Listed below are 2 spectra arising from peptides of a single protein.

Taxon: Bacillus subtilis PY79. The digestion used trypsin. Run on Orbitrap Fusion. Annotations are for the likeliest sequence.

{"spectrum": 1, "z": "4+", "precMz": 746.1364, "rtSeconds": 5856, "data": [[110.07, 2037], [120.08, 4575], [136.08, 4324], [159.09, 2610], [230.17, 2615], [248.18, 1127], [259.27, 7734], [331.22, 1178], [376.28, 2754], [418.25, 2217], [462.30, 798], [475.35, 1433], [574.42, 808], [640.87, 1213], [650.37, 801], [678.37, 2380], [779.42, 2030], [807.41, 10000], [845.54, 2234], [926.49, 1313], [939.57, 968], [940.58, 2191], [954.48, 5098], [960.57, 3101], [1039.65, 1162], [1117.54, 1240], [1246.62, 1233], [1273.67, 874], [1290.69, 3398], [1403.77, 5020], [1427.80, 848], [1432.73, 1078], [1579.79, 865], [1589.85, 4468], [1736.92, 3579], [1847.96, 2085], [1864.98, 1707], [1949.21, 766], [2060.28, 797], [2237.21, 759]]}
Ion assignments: y1 = 376.28, y2 = 475.35, y3 = 574.42, y5 = 845.54, y6 = 960.57, y9 = 1290.69, y10 = 1403.77, y11 = 1589.85, y12 = 1736.92, y13 = 1864.98, b1 = 331.22, b2 = 418.25, b4 = 678.37, b5 = 807.41, b6 = 954.48, b7 = 1117.54, y9-NH3 = 1273.67, y13-NH3 = 1847.96, a4 = 650.37, a5 = 779.42, a6 = 926.49, Imm-F = 120.08, Imm-Y = 136.08, Imm-W = 159.09, tag ion = 230.17
Proposed peptide: (+229.16)-TSPYEFYQFWINTDDRDVVK(+229.16), probability 90%

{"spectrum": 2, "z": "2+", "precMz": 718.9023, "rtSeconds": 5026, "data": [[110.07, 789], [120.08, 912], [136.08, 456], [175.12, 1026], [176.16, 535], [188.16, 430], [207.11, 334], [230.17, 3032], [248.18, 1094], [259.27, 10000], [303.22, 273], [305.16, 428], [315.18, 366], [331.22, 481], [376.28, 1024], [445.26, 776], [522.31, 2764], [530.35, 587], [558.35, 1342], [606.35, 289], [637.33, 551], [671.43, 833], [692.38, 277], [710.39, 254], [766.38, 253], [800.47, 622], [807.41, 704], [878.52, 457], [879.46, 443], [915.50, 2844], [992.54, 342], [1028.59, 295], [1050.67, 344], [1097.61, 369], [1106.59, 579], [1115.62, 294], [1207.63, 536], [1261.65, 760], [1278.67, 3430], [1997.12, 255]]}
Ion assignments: y1 = 175.12, y4 = 522.31, y5 = 637.33, y6 = 766.38, y7 = 879.46, y8 = 992.54, y9 = 1106.59, b1 = 331.22, b2 = 445.26, b3 = 558.35, b4 = 671.43, b5 = 800.47, b6 = 915.50, b7 = 1028.59, b8 = 1115.62, y2-NH3 = 305.16, b8-H2O = 1097.61, a1 = 303.22, a3 = 530.35, prec-NH3^2 = 710.39, Imm-F = 120.08, tag ion = 230.17
Proposed peptide: (+229.16)-TNLLEDLSFR, probability 99%

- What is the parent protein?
  Tyrosine--tRNA ligase 1 (tyrS1, P22326).

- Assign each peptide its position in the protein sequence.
  TNLLEDLSFR (2-11), TSPYEFYQFWINTDDRDVVK (248-267).

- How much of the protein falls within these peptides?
  30/422 residues (7%).